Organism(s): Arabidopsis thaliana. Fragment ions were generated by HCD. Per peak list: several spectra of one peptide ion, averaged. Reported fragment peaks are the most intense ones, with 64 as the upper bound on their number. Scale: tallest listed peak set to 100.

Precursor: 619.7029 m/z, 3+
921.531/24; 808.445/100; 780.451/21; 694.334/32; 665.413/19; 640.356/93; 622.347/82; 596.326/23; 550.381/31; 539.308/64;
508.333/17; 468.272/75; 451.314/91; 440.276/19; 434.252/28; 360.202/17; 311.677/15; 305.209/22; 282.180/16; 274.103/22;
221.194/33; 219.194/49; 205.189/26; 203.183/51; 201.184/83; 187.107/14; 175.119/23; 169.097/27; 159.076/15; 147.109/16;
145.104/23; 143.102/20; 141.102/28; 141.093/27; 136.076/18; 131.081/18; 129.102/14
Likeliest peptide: (itraq8)-YATPALLSADVK(itraq8)
Confidence: secure
Modifications: an iTRAQ 8-plex tag on the N-terminus and an iTRAQ 8-plex tag on K12; Formula: C71[13C]14H141N19[15N]2O24; Explained intensity: 61%; Bond coverage: 8 of 11; Stretches of unproven order: P4-A5, L7-A9
What each peak is:
921.531/24 b6; 808.445/100 b5; 780.451/21 a5; 694.334/32 unknown; 665.413/19 y3; 640.356/93 b3; 622.347/82 b3-18; 596.326/23 unknown; 550.381/31 y2; 539.308/64 b2;
508.333/17 unknown; 468.272/75 b1; 451.314/91 y1; 440.276/19 a1; 434.252/28 unknown; 360.202/17 unknown; 311.677/15 unknown; 305.209/22 intact tag; 282.180/16 int(PAL); 274.103/22 int(SAD);
221.194/33 unknown; 219.194/49 unknown; 205.189/26 unknown; 203.183/51 unknown; 201.184/83 unknown; 187.107/14 unknown; 175.119/23 unknown; 169.097/27 int(PA); 159.076/15 int(SA); 147.109/16 unknown;
145.104/23 unknown; 143.102/20 unknown; 141.102/28 int(PA-28); 141.093/27 unknown; 136.076/18 imm. Y; 131.081/18 int(SA-28); 129.102/14 unknown